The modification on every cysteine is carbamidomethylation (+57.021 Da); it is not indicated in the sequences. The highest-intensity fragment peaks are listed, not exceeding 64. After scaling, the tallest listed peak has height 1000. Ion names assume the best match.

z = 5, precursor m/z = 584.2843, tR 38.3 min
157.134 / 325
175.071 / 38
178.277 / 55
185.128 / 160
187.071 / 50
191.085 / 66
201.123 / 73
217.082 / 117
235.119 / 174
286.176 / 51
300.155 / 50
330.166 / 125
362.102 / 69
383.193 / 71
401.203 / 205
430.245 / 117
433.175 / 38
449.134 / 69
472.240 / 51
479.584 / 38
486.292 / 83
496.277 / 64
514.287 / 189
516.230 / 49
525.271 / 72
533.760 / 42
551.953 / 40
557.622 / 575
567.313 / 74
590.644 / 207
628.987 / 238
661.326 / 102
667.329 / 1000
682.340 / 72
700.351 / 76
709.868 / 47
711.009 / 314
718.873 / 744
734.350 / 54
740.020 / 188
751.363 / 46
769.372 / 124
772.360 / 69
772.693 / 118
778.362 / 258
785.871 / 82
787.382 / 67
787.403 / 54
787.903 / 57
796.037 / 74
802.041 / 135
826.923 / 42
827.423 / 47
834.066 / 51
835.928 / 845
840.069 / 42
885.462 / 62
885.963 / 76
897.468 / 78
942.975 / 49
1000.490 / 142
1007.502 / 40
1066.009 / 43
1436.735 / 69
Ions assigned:
430.245 y3
897.468 y7
1436.735 y13
718.873 y13(2+)
479.584 y13(3+)
787.403 y14(2+)
525.271 y14(3+)
835.928 y15(2+)
557.622 y15(3+)
885.462 y16(2+)
590.644 y16(3+)
942.975 y17(2+)
628.987 y17(3+)
1000.490 y18(2+)
667.329 y18(3+)
1066.009 y19(2+)
711.009 y19(3+)
740.020 y20(3+)
778.362 y21(3+)
802.041 y22(3+)
185.128 b2
286.176 b3
401.203 b4
514.287 b5
700.351 b7
787.382 b8
709.868 y13-H2O(2+)
826.923 y15-H2O(2+)
827.423 y15-NH3(2+)
383.193 b4-H2O
496.277 b5-H2O
682.340 b7-H2O
769.372 b8-H2O
157.134 a2
486.292 a5
175.071 internal-SS
187.071 internal-AD
217.082 internal-TD
235.119 internal-PH
300.155 internal-DLA
330.166 internal-LTD
362.102 internal-MDD
449.134 internal-DSMD
787.903 y14(2+) 13C
885.963 y16(2+) 13C
Sequence: ALTDLADSMDDVPHPNASAVSSRHPWK, firm
Mods: none; Calculated monoisotopic mass: 2916.3825 Da; Precursor error: +0.9 ppm; Bonds covered: 15 of 26; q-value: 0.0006; Taxon: Saccharomyces cerevisiae; Observed mass: 2916.385 Da; Residues the ladder does not order: A1-L2, P15-V20, S21-H24, P25-K27

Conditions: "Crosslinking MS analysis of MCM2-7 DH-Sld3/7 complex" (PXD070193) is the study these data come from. This sample is of Saccharomyces cerevisiae origin. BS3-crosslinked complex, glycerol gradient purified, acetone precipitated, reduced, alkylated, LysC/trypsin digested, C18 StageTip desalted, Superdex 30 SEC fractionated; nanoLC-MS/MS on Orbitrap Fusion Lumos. Recorded for this sample: run type: fraction series; material: purified MCM2-7 double hexamer-Sld3/Sld7 protein complex; treatment: BS3 crosslinking; dose: 5 mM BS3; extract: tryptic peptides, size exclusion enriched crosslinked peptides; fraction: SEC fraction 7. The proteins were cleaved with trypsin. Instrument used: Orbitrap Fusion Lumos.